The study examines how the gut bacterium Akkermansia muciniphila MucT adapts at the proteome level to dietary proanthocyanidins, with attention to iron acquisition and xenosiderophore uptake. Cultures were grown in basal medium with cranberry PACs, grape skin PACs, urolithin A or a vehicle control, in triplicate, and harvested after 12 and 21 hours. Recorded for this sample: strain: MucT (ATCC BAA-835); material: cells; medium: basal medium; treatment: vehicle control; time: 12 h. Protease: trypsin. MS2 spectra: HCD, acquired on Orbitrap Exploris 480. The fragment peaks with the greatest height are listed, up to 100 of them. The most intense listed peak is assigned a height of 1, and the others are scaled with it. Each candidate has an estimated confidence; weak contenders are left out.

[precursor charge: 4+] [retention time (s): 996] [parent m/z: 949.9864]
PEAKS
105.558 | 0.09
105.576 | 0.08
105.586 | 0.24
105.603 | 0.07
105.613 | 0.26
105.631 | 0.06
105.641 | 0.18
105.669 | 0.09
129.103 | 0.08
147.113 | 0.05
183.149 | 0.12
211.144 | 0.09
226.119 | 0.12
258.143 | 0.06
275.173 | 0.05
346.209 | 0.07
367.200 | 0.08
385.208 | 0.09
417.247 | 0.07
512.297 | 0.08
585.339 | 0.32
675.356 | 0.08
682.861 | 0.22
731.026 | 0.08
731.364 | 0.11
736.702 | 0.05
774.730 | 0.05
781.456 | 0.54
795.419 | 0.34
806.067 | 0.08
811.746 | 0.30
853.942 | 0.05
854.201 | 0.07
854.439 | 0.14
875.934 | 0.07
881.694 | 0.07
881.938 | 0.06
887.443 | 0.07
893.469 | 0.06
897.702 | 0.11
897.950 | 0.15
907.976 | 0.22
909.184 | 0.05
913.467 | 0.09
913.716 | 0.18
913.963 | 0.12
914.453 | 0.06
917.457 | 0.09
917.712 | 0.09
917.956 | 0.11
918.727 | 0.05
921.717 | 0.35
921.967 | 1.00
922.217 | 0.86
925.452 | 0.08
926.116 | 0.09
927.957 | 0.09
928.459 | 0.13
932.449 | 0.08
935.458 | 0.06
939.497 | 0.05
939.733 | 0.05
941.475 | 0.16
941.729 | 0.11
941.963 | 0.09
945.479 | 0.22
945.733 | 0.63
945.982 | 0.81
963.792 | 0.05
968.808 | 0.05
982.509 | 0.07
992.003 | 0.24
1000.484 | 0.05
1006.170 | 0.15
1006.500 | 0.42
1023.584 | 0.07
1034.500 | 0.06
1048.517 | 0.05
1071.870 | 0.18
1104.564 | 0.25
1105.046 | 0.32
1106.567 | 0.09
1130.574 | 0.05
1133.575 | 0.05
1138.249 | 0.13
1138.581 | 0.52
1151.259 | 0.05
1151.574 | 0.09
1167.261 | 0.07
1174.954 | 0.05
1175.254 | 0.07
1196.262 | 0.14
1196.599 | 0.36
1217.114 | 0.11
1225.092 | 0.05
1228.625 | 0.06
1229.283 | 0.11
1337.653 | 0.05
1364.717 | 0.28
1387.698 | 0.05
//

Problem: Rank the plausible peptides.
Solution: LPSSPEKDRLPETSGMEKPQPQPEDNKPVPAAAQK, confident, 99%

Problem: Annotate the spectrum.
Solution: {"y1": 147.11, "y2": 275.17, "y3": 346.21, "y4": 417.25, "y6": 585.34, "y8": 781.46, "y10": 1023.58, "y10²⁺": 512.30, "y13": 1364.72, "y13²⁺": 682.86, "y15²⁺": 795.42, "y17²⁺": 907.98, "y21²⁺": 1130.57, "y25²⁺": 1337.65, "y31³⁺": 1138.25, "y32³⁺": 1167.26, "y33³⁺": 1196.26, "y34³⁺": 1228.63, "y34⁴⁺": 921.72, "b2": 211.14, "b4": 385.21, "b8": 854.44, "b12²⁺": 675.36, "b17²⁺": 927.96, "b18²⁺": 992.00, "b20²⁺": 1104.56, "b20³⁺": 736.70, "b22²⁺": 1217.11, "b22³⁺": 811.75, "b25³⁺": 925.45, "b27³⁺": 1006.17, "b32³⁺": 1151.26, "y1-H2O": 129.10, "y2-NH3": 258.14, "b4-H2O": 367.20, "b10-NH3": 1106.57, "a2": 183.15, "parent-H2O⁴⁺": 945.48, "parent-NH3⁴⁺": 945.73, "y34⁴⁺+i": 921.97, "y34⁴⁺+2i": 922.22, "b17²⁺+i": 928.46, "parent-NH3⁴⁺+i": 945.98, "b27³⁺+i": 1006.50, "y33³⁺+i": 1196.60}